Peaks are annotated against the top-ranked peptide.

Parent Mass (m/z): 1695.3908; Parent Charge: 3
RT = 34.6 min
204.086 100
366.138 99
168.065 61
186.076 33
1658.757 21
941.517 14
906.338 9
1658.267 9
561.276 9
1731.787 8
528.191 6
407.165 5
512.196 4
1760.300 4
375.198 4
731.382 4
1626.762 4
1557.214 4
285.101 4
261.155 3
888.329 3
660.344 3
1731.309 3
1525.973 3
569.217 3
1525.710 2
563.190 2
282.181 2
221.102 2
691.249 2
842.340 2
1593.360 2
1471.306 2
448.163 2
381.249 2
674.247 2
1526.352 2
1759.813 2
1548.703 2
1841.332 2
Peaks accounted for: none
Peptide: unknown

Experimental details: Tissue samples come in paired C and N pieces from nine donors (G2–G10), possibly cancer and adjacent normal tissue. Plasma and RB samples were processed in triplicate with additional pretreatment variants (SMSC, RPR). Digestion: trypsin. The experiment used HCD for fragmentation.